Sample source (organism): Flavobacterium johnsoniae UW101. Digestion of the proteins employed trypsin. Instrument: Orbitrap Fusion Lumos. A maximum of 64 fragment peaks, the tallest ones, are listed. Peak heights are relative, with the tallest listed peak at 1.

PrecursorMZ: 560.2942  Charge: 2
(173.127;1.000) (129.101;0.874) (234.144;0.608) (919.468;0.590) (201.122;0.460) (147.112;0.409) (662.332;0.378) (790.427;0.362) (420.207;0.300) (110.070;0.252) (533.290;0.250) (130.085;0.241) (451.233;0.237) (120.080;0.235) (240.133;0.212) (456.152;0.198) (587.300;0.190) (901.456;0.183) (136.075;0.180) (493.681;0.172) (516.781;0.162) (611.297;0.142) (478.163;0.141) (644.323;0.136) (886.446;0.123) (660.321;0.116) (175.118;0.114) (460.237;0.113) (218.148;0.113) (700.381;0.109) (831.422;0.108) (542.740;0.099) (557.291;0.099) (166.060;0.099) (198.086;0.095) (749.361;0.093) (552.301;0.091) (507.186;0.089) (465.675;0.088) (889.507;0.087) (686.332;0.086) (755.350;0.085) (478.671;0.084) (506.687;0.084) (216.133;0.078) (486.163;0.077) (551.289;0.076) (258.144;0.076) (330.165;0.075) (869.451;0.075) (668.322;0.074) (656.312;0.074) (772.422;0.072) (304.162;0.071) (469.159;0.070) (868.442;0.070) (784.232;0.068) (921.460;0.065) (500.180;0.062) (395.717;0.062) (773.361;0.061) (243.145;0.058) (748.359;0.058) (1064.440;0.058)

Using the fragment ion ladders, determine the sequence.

Precursor m/z 560.2942 at 2+ works out to 1118.574 Da neutral mass.

We read the y series from the C-terminus, starting from water plus a proton (19.018):
y1 147.112: +128.094 = K
y2 234.144: +87.032 = S
y ion 420.207: +186.063 = possibly W, or A + D, or E + G (order not shown)
y ion 533.290: +113.083 = L/I
y ion 662.332: +129.042 = E
y ion 790.427: +128.095 = K
y ion 919.468: +129.041 = E
MH+ exceeds the last y ion by 200.11, corresponding to possibly L/I + S, or T + V (order not shown)

b series read N-terminus first; origin at a proton (1.007):
b2 201.122: +200.115 = possibly L/I + S, or T + V (order not shown)
b3 330.165: +129.043 = E
b5 587.300: +257.135 = possibly A + W, or E + K, or R + T (order not shown)
b6 700.381: +113.081 = L/I
b ion 886.446: +186.065 = possibly W, or A + D, or E + G (order not shown)
Step from the final b ion to the whole peptide (MH+ - H2O): 215.12 = possibly K + S (order not shown)

These singly charged ions give only part of the sequence: <200.115>EKEL<186.065>SK. Read L as L or I.

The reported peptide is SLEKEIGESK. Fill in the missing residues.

SL weighs 200.116, for the gap of 200.115.
GE weighs 186.064, for the gap of 186.065.
The whole peptide comes to 1118.582 Da, against 1118.574 measured.

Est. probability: 99%
Annotated peaks:
| m/z | ion |
|---|---|
| 129.101 | y1-H2O |
| 130.085 | y1-NH3 |
| 147.112 | y1 |
| 173.127 | a2 |
| 201.122 | b2 |
| 216.133 | y2-H2O |
| 234.144 | y2 |
| 258.144 | y5-H2O 2+ |
| 330.165 | b3 |
| 395.717 | y7 2+ |
| 420.207 | y4 |
| 451.233 | y8-H2O 2+ |
| 460.237 | y8 2+ |
| 516.781 | y9 2+ |
| 533.290 | y5 |
| 551.289 | parent-H2O 2+ |
| 587.300 | b5 |
| 644.323 | y6-H2O |
| 662.332 | y6 |
| 700.381 | b6 |
| 772.422 | y7-H2O |
| 790.427 | y7 |
| 868.442 | b8-H2O |
| 869.451 | b8-H2O isotope |
| 886.446 | b8 |
| 901.456 | y8-H2O |
| 919.468 | y8 |